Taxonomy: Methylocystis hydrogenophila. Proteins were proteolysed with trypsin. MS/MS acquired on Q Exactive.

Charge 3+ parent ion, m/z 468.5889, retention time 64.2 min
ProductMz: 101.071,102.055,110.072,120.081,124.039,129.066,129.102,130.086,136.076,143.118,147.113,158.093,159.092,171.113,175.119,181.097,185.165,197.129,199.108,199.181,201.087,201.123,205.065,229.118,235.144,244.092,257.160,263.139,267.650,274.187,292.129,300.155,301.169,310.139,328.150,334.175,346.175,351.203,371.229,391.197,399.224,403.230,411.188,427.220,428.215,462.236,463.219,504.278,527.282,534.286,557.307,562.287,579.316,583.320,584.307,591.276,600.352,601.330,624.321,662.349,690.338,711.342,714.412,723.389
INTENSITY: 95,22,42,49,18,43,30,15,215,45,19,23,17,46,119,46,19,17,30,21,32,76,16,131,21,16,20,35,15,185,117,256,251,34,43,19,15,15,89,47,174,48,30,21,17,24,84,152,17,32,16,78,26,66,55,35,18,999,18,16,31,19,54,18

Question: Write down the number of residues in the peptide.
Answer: The peptide is 12 residues long.

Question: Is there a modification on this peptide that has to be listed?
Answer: The answer is no.

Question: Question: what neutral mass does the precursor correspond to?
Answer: (m/z − 1.00728) × 3 = 1402.745 Da.

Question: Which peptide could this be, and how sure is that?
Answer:
1. VEAVYQIPTEVR, probability 99%

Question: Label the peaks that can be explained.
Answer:
mz,ion
175.119,y(1) +R
274.187,y(2) +V
403.230,y(3) +E
504.278,y(4) +T
601.330,y(5) +P
301.169,y(5)++
714.412,y(6) +I
229.118,b(2) +VE
300.155,b(3) +A
399.224,b(4) +V
562.287,b(5) +Y
158.093,y(1)-NH3
257.160,y(2)-NH3
583.320,y(5)-H2O
584.307,y(5)-NH3
579.316,y(10)-H2O++
201.123,a(2)
371.229,a(4)
143.118,internal AV-CO
171.113,internal AV
181.097,internal PT-H2O
199.108,internal PT
201.087,internal EA
235.144,internal VY-CO
263.139,internal VY
292.129,internal YQ
310.139,internal PTE-H2O
328.150,internal PTE
334.175,internal AVY
391.197,internal VYQ
427.220,internal PTEV
462.236,internal AVYQ
463.219,internal EAVY
101.071,Imm-Q
102.055,Imm-E
136.076,Imm-Y

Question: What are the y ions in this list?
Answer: y1, y2, y3, y4, y5 and y6.

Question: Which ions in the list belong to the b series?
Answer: b2, b3, b4 and b5.